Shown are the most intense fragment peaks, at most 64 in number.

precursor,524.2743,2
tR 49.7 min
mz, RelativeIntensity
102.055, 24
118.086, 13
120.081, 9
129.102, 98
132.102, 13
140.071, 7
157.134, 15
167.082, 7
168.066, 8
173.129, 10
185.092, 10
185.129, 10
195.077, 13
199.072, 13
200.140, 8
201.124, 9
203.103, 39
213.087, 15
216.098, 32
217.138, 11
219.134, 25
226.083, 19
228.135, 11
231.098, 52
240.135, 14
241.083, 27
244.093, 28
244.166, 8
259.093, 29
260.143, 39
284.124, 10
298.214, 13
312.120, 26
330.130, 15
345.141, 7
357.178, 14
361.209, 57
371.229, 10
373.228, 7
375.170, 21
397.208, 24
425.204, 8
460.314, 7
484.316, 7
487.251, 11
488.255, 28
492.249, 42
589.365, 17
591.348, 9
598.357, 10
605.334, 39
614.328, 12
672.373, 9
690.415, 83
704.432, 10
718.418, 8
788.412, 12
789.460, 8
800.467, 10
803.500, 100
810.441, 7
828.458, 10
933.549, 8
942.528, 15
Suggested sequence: EEAIIMKDV
Confidence in the match: confident
Close rivals: none
Modifications: none | Mass error: +2.1 ppm | Intensity explained: 32% | Backbone bonds with an ion: 6 of 8 | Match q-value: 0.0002 | Protein match: NADH dehydrogenase [ubiquinone] 1 alpha subcomplex subunit 13 (NDUFA13, Q9P0J0) | Location: 93-101 | Observed mass: 1046.534 Da | Residues whose order the peaks leave open: K7-D8
Assigned peaks: 361.209 is y3 | 231.098 is a2 | 492.249 is y4 | 605.334 is y5 | 259.093 is b2 | 488.255 is IMKD internal | 241.083 is b2-H2O | 312.120 is b3-H2O | 102.055 is a1 | 375.170 is MKD internal | 330.130 is b3 | 298.214 is AII internal | 118.086 is y1 | 718.418 is y6 | 425.204 is b4-H2O | 789.460 is y7 | 373.228 is IMK internal

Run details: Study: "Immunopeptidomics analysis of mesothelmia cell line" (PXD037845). The biological material was derived from Homo sapiens. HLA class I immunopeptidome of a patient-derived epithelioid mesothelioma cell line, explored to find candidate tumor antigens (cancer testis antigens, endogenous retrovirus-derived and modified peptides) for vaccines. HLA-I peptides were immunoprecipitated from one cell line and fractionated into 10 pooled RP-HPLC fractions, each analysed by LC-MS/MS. Prep note: protease digestion skipped. MS instrument: Orbitrap Fusion.